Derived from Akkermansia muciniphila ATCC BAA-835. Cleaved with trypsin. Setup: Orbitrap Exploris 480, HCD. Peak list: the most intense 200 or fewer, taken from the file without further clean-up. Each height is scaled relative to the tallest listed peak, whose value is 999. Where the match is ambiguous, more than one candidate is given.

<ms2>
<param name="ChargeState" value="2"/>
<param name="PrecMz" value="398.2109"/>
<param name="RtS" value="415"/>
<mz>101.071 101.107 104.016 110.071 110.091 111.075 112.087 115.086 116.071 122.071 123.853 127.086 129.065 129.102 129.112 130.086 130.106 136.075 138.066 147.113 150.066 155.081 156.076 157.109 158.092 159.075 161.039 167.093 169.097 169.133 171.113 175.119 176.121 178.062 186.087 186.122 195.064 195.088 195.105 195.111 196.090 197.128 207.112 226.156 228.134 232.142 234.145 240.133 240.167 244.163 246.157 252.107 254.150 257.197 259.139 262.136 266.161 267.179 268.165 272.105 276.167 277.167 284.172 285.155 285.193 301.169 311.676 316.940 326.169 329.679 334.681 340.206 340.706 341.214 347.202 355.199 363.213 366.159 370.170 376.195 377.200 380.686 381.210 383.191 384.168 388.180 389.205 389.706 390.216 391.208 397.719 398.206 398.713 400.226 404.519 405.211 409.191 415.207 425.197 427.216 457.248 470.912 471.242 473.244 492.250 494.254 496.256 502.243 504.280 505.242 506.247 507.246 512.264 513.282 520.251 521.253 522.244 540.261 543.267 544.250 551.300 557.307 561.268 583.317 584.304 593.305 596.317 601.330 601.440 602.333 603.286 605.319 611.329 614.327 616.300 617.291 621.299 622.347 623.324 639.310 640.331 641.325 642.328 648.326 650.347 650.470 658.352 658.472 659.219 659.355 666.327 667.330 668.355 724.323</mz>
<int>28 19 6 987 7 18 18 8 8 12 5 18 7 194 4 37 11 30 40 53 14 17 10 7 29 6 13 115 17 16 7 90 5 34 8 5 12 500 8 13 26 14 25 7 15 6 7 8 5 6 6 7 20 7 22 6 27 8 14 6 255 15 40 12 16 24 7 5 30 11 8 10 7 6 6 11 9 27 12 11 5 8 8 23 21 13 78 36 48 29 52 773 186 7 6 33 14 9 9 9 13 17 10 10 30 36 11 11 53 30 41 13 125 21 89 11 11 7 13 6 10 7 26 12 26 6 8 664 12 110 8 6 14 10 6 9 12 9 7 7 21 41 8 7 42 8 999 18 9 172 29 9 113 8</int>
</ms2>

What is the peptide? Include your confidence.
HGPVETR [confident]

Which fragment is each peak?
658.352 is y6+; 110.071 is imm(H); 398.206 is prec++; 601.330 is y5+; 195.088 is b2+; 276.167 is y2+; 659.355 is y6+ isotope; 167.093 is a2+; 602.333 is y5+ isotope; 175.119 is y1+; 520.251 is b5+; 389.205 is prec-H2O++; 504.280 is y4+; 641.325 is y6-NH3+; 389.706 is prec-H2O++ isotope; 405.211 is y3+; 326.169 is int(PVE); 158.092 is y1-NH3+; 391.208 is b4+; 584.304 is y5-NH3+; 196.090 is b2+ isotope; 301.169 is y5++; 383.191 is int(GPVE); 259.139 is y2-NH3+; 254.150 is int(GPV); 111.075 is imm(H) isotope; 112.087 is imm(R-NH3); 127.086 is int(GP-CO); 155.081 is int(GP); 169.133 is int(PV-CO); 277.167 is y2+ isotope; 197.128 is int(PV); 388.180 is y3-NH3+; 621.299 is b6+; 583.317 is y5-H2O+; 329.679 is y6++; 502.243 is b5-H2O+; 521.253 is b5+ isotope; 363.213 is a4+; 427.216 is int(PVET); 642.328 is y6-NH3+ isotope; 603.286 is b6-H2O+; 157.109 is y1-H2O+; 593.305 is a6+; 176.121 is y1+ isotope; 129.112 is imm(R)
Likely co-fragmented peptide: KGVPMHK [z=2] - 147.113 is y1+; 186.122 is b2+; 284.172 is y2+; 285.193 is b3+; 512.264 is y4+; 513.282 is b5+; 611.329 is y5+; 650.347 is b6+; 668.355 is y6+